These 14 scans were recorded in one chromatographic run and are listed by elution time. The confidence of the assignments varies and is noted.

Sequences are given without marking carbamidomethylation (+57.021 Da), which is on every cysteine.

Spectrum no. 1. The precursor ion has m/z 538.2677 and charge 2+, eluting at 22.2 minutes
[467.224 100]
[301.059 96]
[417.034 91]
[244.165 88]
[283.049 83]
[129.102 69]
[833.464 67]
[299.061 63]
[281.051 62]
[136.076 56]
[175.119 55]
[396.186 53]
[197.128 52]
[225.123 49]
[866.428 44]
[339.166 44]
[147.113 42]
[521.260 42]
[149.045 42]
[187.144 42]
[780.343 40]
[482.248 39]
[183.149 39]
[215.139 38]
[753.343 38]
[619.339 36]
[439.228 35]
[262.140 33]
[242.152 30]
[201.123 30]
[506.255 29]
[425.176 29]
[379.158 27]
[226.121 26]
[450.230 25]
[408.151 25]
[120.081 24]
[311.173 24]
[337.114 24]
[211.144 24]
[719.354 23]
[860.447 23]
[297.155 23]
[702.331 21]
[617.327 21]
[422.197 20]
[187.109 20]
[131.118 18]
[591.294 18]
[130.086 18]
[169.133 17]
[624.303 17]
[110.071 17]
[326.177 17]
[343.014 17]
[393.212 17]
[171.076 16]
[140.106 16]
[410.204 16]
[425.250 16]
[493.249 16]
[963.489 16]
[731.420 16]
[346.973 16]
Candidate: ENLQDTVEK, probability 85%; or none of these, probability 15%
Bond coverage: 3 of 8
Fragment annotation: 129.102 -> y1-18 | 130.086 -> y1-17 | 147.113 -> y1 | 339.166 -> b3-18 | 467.224 -> b4-18 | 591.294 -> y5 | 702.331 -> y6-17 | 719.354 -> y6

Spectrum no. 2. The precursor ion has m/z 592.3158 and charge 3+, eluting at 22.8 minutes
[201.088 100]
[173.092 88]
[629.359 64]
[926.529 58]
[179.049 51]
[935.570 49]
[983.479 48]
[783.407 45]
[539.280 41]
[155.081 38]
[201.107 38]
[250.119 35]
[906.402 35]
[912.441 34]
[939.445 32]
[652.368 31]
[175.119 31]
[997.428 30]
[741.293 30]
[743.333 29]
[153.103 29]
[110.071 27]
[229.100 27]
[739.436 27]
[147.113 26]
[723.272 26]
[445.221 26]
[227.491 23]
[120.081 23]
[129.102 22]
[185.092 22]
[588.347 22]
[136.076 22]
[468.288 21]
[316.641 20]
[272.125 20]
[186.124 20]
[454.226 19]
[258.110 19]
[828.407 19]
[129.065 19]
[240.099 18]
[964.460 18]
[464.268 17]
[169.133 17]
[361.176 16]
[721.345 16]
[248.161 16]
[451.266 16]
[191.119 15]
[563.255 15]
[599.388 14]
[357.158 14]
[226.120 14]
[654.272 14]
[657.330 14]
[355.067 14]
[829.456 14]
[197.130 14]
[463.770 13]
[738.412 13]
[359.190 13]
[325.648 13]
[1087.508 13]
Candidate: HLEGGCSVPVAVHTAIK, probability 90%
Bond coverage: 5 of 16
Fragment annotation: 110.071 -> immonium H | 129.102 -> y1-18 | 147.113 -> y1 | 468.288 -> y9(2+) | 654.272 -> b6 | 739.436 -> y7 | 741.293 -> b7 | 935.570 -> y9
Likely interfering peptide: AEAEMLYQTK, charge 2, m/z 592.28; its peaks: 201.088 -> b2 | 248.161 -> y2 | 272.125 -> b3 | 539.280 -> y4 | 652.368 -> y5 | 783.407 -> y6

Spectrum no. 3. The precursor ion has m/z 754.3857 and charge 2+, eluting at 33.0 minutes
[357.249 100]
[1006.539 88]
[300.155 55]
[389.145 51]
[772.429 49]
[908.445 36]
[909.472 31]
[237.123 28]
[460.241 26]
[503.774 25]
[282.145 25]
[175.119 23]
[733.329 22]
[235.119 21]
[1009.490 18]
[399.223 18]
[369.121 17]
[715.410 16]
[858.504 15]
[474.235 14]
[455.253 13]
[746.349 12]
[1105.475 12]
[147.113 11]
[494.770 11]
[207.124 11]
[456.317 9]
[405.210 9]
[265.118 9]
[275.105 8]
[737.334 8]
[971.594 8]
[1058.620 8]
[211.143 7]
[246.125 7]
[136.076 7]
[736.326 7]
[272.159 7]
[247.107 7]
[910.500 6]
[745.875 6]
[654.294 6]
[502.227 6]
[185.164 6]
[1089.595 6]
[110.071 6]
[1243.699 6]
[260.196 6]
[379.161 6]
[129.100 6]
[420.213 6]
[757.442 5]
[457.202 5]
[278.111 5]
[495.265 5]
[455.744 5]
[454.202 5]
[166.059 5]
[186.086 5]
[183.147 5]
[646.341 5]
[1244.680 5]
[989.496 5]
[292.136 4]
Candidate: [Gln->pyro-Glu]-QYNIPHGPVVGSTR, probability 99%
Bond coverage: 9 of 13
Fragment annotation: 110.071 -> immonium H | 136.076 -> immonium Y | 175.119 -> y1 | 247.107 -> a2 | 275.105 -> b2 | 389.145 -> b3 | 420.213 -> y4 | 455.253 -> y9(2+) | 474.235 -> a4 | 494.770 -> y10-18(2+) | 495.265 -> y10-17(2+) | 502.227 -> b4 | 503.774 -> y10(2+) | 715.410 -> y7 | 745.875 -> prec-17(2+) | 772.429 -> y8 | 989.496 -> b9 | 1006.539 -> y10

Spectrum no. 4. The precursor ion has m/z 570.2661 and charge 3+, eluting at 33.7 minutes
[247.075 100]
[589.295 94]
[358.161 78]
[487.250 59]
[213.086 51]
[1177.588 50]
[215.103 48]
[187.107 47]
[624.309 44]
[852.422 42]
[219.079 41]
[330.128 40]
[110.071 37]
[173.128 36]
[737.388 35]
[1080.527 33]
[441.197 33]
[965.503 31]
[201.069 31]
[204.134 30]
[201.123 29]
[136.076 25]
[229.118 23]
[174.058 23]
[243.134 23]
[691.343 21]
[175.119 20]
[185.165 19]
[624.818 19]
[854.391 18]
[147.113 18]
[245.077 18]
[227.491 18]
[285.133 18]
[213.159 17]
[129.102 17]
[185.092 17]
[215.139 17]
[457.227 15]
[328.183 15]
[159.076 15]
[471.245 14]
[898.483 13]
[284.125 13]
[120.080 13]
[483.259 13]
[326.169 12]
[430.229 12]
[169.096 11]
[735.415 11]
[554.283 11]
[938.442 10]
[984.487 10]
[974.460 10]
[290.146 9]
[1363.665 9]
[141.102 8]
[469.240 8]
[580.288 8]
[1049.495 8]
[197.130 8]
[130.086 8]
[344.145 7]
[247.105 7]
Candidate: MDVDAPDIDIHGPEGK, probability 99%
Bond coverage: 13 of 15
Fragment annotation: 110.071 -> immonium H | 129.102 -> y1-18 | 130.086 -> y1-17 | 141.102 -> int AP-28 | 147.113 -> y1 | 169.096 -> int AP | 185.092 -> int PD-28 | 187.107 -> y2-17 | 201.123 -> int DI-28 | 204.134 -> y2 | 213.086 -> int PD | 215.103 -> int DV | 219.079 -> a2 | 229.118 -> int DI | 247.075 -> b2 | 284.125 -> int DAP | 326.169 -> int PDI | 330.128 -> int DVD | 344.145 -> int DID | 430.229 -> y4 | 441.197 -> int PDID | 457.227 -> int DIDI | 469.240 -> y5-18 | 483.259 -> y9(2+) | 487.250 -> y5 | 554.283 -> int PDIDI | 580.288 -> y11-18(2+) | 589.295 -> y11(2+) | 624.309 -> y6 | 624.818 -> y12(2+) | 691.343 -> int PDIDIH | 737.388 -> y7 | 852.422 -> y8 | 965.503 -> y9 | 1080.527 -> y10 | 1177.588 -> y11 | 1363.665 -> y13

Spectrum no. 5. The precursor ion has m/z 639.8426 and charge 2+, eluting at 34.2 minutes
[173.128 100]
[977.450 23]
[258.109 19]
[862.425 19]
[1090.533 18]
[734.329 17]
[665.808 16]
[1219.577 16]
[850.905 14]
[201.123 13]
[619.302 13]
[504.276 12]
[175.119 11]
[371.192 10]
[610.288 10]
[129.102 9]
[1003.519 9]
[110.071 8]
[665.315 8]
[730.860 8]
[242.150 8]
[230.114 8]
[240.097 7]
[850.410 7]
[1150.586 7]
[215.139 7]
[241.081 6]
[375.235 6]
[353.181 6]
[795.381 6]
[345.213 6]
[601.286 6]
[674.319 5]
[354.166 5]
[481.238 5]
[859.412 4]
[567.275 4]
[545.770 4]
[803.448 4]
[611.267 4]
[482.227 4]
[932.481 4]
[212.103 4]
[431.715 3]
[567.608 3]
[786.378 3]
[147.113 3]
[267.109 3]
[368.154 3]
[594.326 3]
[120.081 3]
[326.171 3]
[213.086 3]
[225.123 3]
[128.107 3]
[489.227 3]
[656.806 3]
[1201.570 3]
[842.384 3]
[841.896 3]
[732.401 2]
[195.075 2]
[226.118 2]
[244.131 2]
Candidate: KFAEAFEAIPR, probability 90%
Bond coverage: 5 of 10
Fragment annotation: 120.081 -> immonium F | 175.119 -> y1 | 732.401 -> y6 | 932.481 -> y8 | 1003.519 -> y9 | 1150.586 -> y10

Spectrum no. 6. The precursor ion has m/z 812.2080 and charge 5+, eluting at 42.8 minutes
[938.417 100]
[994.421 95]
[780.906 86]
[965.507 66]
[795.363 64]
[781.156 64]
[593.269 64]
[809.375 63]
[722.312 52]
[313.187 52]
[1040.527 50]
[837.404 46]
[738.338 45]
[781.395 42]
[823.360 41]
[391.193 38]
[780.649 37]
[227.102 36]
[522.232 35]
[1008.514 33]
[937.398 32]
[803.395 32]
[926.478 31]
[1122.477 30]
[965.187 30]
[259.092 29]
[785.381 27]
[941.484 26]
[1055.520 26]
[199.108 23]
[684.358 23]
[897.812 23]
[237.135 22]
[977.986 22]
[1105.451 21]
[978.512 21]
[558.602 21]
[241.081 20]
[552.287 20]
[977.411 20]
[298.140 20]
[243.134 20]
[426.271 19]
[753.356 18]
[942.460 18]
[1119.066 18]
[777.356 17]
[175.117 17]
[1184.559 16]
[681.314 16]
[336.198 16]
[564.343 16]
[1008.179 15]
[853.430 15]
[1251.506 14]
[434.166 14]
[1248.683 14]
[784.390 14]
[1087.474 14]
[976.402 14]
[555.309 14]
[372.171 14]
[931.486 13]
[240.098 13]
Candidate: VHVSEEGAEPEAMLEVLGPKPALPAGTEDTAKEDAANRK, probability 90%
Bond coverage: 17 of 38
Fragment annotation: 237.135 -> b2 | 336.198 -> b3 | 552.287 -> y10(2+) | 558.602 -> y16(3+) | 681.314 -> b6 | 738.338 -> b7 | 753.356 -> y14(2+) | 785.381 -> y7-18 | 803.395 -> y7 | 809.375 -> b8 | 837.404 -> y16(2+) | 897.812 -> y26(3+) | 931.486 -> y8 | 938.417 -> b9 | 941.484 -> y27(3+) | 965.187 -> y28(3+) | 977.986 -> y19(2+) | 1008.179 -> y29(3+) | 1008.514 -> y29(3+)+i | 1040.527 -> y30(3+) | 1119.066 -> y22(2+)
Likely interfering peptide: IAQLEEELEEEQGNTEAMSER, charge 3, m/z 812.37; its peaks: 175.117 -> y1 | 313.187 -> b3 | 522.232 -> y4 | 555.309 -> b5 | 593.269 -> y5 | 722.312 -> y6 | 926.478 -> b8 | 937.398 -> y8 | 994.421 -> y9 | 1055.520 -> b9 | 1122.477 -> y10 | 1184.559 -> b10

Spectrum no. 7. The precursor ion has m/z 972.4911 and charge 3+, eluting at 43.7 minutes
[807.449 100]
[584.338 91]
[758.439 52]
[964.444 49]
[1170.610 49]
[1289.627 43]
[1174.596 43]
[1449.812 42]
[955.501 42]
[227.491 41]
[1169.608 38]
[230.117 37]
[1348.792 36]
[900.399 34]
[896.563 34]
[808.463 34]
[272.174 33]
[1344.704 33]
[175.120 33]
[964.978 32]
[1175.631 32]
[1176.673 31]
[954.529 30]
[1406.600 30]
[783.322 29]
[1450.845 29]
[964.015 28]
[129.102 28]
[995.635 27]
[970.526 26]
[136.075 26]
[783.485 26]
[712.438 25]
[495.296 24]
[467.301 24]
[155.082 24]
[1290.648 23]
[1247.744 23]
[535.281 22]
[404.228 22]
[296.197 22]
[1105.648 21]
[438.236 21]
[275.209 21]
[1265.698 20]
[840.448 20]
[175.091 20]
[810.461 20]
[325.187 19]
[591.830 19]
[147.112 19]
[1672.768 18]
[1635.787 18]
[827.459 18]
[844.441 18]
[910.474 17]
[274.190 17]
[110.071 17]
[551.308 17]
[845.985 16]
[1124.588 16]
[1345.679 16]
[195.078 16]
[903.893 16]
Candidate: TQPLQHHNLLVCSVNGFYPGHIEVR, probability 90%
Bond coverage: 8 of 24
Fragment annotation: 110.071 -> immonium H | 136.075 -> immonium Y | 175.120 -> y1 | 230.117 -> b2 | 274.190 -> y2 | 404.228 -> y7(2+) | 535.281 -> b9(2+) | 591.830 -> b10(2+) | 807.449 -> y7 | 964.978 -> b17-17(2+) | 970.526 -> y8 | 1174.596 -> y10

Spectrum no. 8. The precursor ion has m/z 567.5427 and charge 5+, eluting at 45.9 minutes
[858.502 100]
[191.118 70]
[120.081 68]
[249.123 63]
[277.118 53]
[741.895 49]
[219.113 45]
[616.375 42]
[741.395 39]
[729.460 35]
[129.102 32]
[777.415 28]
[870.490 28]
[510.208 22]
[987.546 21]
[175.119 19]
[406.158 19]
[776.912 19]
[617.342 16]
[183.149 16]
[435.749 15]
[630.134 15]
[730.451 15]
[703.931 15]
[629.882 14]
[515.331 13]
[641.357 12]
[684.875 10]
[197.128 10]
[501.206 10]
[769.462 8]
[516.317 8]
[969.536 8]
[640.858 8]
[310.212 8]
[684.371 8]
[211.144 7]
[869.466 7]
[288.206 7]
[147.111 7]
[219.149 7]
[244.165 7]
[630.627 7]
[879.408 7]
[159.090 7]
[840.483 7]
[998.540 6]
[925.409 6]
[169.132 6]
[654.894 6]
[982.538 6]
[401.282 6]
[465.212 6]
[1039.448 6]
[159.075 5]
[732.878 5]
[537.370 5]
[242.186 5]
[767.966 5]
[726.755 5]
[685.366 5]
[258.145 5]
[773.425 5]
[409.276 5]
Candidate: AFVPLKGGSDTLIKPVLVKPEGVLVEK, probability 60%; or none of these, probability 40%
Fragment annotation: 120.081 -> immonium F | 129.102 -> y1-18 | 147.111 -> y1 | 191.118 -> a2 | 219.113 -> b2 | 258.145 -> y2-18 | 310.212 -> int VPL | 409.276 -> int PVLV | 435.749 -> y8(2+) | 537.370 -> int PVLVK | 641.357 -> b13-18(2+) | 703.931 -> y13(2+) | 726.755 -> y21(3+) | 769.462 -> y22(3+) | 870.490 -> y8

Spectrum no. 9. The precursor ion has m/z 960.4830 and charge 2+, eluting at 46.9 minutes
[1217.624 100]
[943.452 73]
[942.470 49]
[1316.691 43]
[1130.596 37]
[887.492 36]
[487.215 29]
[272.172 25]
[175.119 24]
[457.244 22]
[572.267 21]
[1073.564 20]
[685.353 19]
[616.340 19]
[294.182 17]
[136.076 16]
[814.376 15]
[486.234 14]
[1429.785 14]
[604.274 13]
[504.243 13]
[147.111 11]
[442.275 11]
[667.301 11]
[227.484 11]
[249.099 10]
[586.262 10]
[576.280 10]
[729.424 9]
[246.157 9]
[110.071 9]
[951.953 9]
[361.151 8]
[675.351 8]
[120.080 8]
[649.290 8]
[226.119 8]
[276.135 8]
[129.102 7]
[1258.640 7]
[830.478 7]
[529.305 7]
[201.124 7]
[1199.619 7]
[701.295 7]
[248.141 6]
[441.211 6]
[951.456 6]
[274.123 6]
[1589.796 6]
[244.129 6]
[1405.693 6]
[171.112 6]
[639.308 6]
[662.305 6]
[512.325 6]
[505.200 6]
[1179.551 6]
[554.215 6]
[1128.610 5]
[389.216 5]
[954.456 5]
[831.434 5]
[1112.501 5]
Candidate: VGSSCLVSGWGTISSPVAR, probability 99%
Bond coverage: 15 of 18
Fragment annotation: 129.102 -> a2 | 171.112 -> int VA | 175.119 -> y1 | 201.124 -> int IS | 226.119 -> b3-18 | 244.129 -> b3 | 246.157 -> y2 | 274.123 -> int CL | 361.151 -> int SCL | 442.275 -> y4 | 529.305 -> y5 | 576.280 -> a6 | 586.262 -> b6-18 | 604.274 -> b6 | 616.340 -> y6 | 729.424 -> y7 | 830.478 -> y8 | 887.492 -> y9 | 1073.564 -> y10 | 1130.596 -> y11 | 1199.619 -> y12-18 | 1217.624 -> y12 | 1316.691 -> y13 | 1429.785 -> y14 | 1589.796 -> y15

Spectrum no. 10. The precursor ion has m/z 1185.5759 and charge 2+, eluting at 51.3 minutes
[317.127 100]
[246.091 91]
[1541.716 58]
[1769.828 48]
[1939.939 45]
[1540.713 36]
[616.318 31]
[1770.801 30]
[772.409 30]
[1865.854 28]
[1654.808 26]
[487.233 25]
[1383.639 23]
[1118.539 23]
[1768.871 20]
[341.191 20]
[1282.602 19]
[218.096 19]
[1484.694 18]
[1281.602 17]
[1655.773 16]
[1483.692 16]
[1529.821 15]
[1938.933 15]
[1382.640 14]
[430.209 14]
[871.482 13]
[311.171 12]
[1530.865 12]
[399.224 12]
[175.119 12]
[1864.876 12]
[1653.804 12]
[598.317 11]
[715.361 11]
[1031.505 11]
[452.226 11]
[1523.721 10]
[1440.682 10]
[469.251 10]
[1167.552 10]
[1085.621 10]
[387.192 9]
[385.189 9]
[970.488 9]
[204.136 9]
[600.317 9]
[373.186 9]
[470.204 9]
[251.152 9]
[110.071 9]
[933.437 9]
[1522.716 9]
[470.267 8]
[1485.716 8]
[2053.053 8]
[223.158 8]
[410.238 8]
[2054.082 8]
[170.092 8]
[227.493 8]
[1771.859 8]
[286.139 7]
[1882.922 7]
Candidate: NM[Oxidation]AIGVDLGTTYSCVGVFQHGK, probability 90%
Bond coverage: 13 of 21
Fragment annotation: 110.071 -> immonium H | 204.136 -> y2 | 286.139 -> int DLG | 317.127 -> int CVG | 341.191 -> y3 | 452.226 -> y4-17 | 469.251 -> y4 | 616.318 -> y5 | 772.409 -> y7 | 871.482 -> y8 | 1031.505 -> y9 | 1118.539 -> y10 | 1281.602 -> y11 | 1282.602 -> y11+i | 1382.640 -> y12 | 1383.639 -> y12+i | 1483.692 -> y13 | 1484.694 -> y13+i | 1522.716 -> y14-18 | 1523.721 -> y14-18+i | 1540.713 -> y14 | 1541.716 -> y14+i | 1653.804 -> y15

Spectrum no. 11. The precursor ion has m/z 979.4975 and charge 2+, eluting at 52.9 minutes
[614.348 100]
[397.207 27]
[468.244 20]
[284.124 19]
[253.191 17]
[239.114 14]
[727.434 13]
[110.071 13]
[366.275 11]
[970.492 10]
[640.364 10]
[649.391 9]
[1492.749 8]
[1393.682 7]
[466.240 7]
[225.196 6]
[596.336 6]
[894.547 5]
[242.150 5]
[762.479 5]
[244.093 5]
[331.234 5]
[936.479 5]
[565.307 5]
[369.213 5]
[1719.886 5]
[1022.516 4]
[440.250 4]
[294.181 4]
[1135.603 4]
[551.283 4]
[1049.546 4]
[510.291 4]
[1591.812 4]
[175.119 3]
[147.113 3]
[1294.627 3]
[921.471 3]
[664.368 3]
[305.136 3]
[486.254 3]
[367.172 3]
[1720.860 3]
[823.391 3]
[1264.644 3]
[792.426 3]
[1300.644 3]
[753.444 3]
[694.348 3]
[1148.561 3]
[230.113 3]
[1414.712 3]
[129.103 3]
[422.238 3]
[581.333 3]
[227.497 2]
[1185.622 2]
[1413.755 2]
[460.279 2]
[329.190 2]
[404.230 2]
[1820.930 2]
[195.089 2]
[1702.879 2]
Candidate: HTQVVEELTEQLEQFK, probability 99%
Bond coverage: 15 of 15
Fragment annotation: 110.071 -> immonium H | 129.103 -> y1-18 | 147.113 -> y1 | 239.114 -> b2 | 294.181 -> y2 | 367.172 -> b3 | 404.230 -> y3-18 | 422.238 -> y3 | 466.240 -> b4 | 551.283 -> y4 | 565.307 -> b5 | 664.368 -> y5 | 694.348 -> b6 | 792.426 -> y6 | 823.391 -> b7 | 921.471 -> y7 | 936.479 -> b8 | 970.492 -> prec-18(2+) | 1022.516 -> y8 | 1135.603 -> y9 | 1148.561 -> b10-18 | 1264.644 -> y10 | 1294.627 -> b11 | 1393.682 -> y11 | 1492.749 -> y12 | 1591.812 -> y13 | 1719.886 -> y14 | 1820.930 -> y15

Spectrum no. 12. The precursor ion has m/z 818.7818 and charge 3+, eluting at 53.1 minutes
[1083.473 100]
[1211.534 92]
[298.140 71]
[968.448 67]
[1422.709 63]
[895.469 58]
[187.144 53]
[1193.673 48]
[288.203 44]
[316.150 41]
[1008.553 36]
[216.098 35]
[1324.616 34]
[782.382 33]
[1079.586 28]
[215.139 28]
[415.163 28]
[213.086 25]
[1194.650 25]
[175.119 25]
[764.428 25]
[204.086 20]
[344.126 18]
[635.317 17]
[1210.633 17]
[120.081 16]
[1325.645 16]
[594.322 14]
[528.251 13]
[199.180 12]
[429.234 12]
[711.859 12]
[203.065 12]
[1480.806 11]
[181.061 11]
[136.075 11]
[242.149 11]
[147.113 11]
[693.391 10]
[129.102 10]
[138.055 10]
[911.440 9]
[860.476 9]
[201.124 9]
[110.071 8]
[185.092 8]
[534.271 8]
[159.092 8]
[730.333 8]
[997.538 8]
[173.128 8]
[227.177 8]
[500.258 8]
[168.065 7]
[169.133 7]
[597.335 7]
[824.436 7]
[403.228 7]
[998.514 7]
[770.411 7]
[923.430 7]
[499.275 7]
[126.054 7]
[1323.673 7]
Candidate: TIIGSFNGALSTVPVHDLGSTVIR, probability 90%
Bond coverage: 7 of 23
Fragment annotation: 110.071 -> immonium H | 120.081 -> immonium F | 175.119 -> y1 | 187.144 -> a2 | 215.139 -> b2 | 242.149 -> int GAL | 288.203 -> y2 | 499.275 -> y9(2+) | 597.335 -> y11(2+) | 860.476 -> y8 | 997.538 -> y9 | 1079.586 -> y10-17 | 1193.673 -> y11 | 1480.806 -> y14

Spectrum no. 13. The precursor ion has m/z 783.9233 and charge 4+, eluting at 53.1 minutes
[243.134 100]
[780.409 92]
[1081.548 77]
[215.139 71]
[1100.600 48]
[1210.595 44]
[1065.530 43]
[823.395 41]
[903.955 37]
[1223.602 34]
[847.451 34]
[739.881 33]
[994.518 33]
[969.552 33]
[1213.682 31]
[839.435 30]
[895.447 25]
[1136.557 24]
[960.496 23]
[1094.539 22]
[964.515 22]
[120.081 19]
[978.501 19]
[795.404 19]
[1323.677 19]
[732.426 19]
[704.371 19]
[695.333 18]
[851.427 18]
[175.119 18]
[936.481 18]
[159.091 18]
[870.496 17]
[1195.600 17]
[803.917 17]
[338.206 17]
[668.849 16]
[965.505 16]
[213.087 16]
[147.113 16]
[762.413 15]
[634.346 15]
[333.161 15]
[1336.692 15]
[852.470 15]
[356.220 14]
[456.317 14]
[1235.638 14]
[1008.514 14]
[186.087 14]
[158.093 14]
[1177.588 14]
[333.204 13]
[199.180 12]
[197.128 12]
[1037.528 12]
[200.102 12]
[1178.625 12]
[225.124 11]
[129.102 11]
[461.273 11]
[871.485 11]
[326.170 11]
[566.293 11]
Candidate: KLITPESTVMLLEAQAATGGIIDPHRNEK, probability 99%
Bond coverage: 17 of 28
Fragment annotation: 129.102 -> y1-18 | 147.113 -> y1 | 326.170 -> int IDP | 338.206 -> int LLE-18 | 356.220 -> int LLE | 456.317 -> b4 | 668.849 -> y12(2+) | 704.371 -> y13(2+) | 739.881 -> y14(2+) | 780.409 -> y6 | 795.404 -> y15-17(2+) | 803.917 -> y15(2+) | 839.435 -> y16(2+) | 852.470 -> b8-18 | 870.496 -> b8 | 895.447 -> y7 | 903.955 -> y17(2+) | 960.496 -> y18(2+) | 969.552 -> b9 | 1008.514 -> y8 | 1100.600 -> b10 | 1178.625 -> y10 | 1213.682 -> b11 | 1235.638 -> y11 | 1336.692 -> y12

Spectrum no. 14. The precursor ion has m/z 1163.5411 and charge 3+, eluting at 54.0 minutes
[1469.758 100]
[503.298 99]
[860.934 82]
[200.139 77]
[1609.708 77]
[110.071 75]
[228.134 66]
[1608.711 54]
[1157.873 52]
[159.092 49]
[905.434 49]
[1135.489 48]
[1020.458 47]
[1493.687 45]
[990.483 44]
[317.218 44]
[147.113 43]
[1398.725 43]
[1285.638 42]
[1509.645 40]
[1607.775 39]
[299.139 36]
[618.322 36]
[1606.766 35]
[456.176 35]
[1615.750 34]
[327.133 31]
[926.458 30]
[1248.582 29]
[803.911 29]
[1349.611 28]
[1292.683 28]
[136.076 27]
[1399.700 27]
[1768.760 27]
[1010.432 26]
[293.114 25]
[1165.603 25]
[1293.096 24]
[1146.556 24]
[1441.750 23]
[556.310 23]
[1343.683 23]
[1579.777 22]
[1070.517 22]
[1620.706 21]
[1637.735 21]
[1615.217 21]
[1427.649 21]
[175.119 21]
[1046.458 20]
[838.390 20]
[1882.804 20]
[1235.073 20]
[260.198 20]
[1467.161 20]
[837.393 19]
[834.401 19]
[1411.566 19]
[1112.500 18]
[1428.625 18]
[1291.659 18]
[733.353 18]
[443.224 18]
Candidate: NLSQILSDREEIAHNMQCTLDDATDDWGIK, probability 99%
Bond coverage: 22 of 29
Fragment annotation: 110.071 -> immonium H | 147.113 -> y1 | 159.092 -> immonium W | 200.139 -> a2 | 228.134 -> b2 | 260.198 -> y2 | 317.218 -> y3 | 443.224 -> b4 | 503.298 -> y4 | 556.310 -> b5 | 618.322 -> y5 | 733.353 -> y6 | 803.911 -> b14(2+) | 834.401 -> y7 | 860.934 -> b15(2+) | 905.434 -> y8 | 926.458 -> b16(2+) | 990.483 -> b17(2+) | 1010.432 -> y17(2+) | 1020.458 -> y9 | 1112.500 -> b19-17(2+) | 1135.489 -> y10 | 1157.873 -> prec-17(3+) | 1235.073 -> b21(2+) | 1248.582 -> y11 | 1285.638 -> b11 | 1349.611 -> y12 | 1398.725 -> b12 | 1427.649 -> b25-17(2+) | 1467.161 -> y25(2+) | 1469.758 -> b13 | 1509.645 -> y13 | 1615.217 -> b28(2+) | 1620.706 -> y14-17 | 1637.735 -> y14 | 1768.760 -> y15 | 1882.804 -> y16

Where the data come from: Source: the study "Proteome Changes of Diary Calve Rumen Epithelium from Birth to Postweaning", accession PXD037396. Species: Bos taurus. Conditions of this sample: strain: Holstein; material: rumen epithelium. Digestion protease: trypsin. Acquired on Q Exactive HF with HCD.